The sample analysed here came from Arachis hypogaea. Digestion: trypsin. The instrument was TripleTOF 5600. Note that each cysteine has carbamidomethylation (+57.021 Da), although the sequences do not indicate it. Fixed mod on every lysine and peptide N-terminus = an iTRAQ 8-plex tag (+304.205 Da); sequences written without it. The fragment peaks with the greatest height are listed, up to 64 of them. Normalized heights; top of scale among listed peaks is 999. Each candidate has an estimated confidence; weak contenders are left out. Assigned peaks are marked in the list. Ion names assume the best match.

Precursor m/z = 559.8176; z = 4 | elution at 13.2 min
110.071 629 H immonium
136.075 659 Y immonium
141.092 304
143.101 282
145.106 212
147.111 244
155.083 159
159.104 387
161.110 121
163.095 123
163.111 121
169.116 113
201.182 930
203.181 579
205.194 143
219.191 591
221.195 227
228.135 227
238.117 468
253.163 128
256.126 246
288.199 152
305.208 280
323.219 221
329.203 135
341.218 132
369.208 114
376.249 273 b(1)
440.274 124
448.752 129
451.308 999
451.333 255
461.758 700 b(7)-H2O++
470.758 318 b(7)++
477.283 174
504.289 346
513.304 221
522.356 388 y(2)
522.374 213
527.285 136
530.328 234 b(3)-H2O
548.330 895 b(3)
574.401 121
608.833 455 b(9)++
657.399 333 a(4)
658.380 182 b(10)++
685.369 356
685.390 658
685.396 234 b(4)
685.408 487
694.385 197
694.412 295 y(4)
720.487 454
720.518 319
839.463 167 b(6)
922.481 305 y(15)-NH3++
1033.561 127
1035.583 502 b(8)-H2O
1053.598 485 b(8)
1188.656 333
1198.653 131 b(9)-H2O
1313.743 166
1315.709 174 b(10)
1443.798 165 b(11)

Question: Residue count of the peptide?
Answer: 16 amino acid residues.

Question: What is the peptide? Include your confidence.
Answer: {"ATAHPGTIYVQVGDAK": "99%"}

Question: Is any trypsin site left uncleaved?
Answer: Zero missed sites.